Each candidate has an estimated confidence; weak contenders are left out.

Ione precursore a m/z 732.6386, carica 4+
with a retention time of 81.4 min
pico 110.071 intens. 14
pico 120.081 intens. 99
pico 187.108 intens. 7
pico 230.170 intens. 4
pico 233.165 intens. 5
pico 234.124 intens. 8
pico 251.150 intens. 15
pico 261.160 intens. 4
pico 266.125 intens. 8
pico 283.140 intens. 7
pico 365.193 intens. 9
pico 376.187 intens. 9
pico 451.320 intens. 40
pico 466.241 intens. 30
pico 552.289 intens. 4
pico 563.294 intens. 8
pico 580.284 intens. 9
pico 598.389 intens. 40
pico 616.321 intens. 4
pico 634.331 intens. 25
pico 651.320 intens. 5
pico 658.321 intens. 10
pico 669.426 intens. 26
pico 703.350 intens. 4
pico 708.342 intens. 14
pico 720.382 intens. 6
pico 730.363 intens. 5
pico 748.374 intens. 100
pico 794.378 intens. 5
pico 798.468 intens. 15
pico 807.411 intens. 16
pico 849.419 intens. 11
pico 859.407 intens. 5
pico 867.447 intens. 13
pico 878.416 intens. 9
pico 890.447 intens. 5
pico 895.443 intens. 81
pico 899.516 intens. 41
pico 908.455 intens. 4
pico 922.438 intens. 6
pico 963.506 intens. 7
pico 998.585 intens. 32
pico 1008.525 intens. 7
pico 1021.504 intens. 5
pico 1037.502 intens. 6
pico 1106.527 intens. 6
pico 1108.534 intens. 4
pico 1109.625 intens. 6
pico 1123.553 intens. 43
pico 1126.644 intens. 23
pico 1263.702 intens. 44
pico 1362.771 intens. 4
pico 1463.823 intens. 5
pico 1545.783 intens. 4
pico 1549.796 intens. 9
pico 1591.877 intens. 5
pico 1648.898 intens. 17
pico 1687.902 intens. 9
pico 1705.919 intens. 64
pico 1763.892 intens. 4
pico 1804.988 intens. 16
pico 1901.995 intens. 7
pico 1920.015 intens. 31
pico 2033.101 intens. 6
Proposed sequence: LHGGTPANFLDVGGGATVHQVTEAFK[TMTpro] [0.99]
Error: -0.3 ppm
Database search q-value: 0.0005
Species: Rattus norvegicus
Neutral mass: 2926.525 Da
Peak annotations:
ion	m/z
H immonium	110.071
F immonium	120.081
internal FL-CO	233.165
b(2)	251.150
internal FL	261.160
internal HQ	266.125
internal PAN	283.140
b(4)	365.193
internal FLD	376.187
y(1)	451.320
b(5)	466.241
b(6)	563.294
y(2)	598.389
b(7)-H2O	616.321
b(7)	634.331
internal PANFLD	658.321
y(3)	669.426
a(8)	720.382
b(8)-H2O	730.363
b(8)	748.374
y(4)	798.468
a(9)	867.447
b(9)-NH3	878.416
b(9)	895.443
y(5)	899.516
y(6)	998.585
b(10)	1008.525
b(11)-NH3	1106.527
y(7)-NH3	1109.625
b(11)	1123.553
y(7)	1126.644
y(8)	1263.702
y(9)	1362.771
y(10)	1463.823
y(12)	1591.877
y(13)	1648.898
y(14)-H2O	1687.902
y(14)	1705.919
y(15)	1804.988
y(16)-H2O	1901.995
y(16)	1920.015
y(17)	2033.101

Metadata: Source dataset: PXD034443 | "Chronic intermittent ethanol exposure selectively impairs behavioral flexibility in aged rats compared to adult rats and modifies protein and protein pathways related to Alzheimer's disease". This sample is of Rattus norvegicus origin. Sample conditions: material: hippocampus; time: young adult (8 weeks old at start); tmt mix: ethanol gavage and water gavage rats; fraction: 1. Proteolysis: trypsin. The peptides were measured on Q Exactive HF.